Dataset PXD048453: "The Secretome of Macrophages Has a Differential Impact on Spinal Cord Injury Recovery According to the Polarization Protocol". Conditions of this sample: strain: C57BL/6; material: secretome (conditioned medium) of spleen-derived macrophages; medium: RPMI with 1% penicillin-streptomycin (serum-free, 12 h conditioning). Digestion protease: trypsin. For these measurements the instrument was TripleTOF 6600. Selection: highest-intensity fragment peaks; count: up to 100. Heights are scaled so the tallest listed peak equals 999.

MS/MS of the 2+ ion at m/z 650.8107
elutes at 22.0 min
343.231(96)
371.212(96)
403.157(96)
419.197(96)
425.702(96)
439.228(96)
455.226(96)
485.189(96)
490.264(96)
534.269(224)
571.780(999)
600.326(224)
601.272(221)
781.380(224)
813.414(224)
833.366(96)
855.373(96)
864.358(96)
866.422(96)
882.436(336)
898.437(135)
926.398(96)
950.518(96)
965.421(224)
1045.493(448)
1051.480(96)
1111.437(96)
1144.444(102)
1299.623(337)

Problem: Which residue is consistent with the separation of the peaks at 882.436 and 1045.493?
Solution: The spacing comes out at 163.057. That corresponds to tyrosine (Y), residue mass 163.063.

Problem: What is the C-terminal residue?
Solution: R, that is, arginine.

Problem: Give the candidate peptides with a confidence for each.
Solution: SAPYTYQSDLR [0.99]

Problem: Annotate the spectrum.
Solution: 490.264 [y4], 781.380 [y6], 882.436 [y7], 1045.493 [y8], 571.780 [y9++], 419.197 [b4]

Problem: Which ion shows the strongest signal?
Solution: That peak, m/z 571.780, is y9++: the last 9 residues (PYTYQSDLR), charge 2+.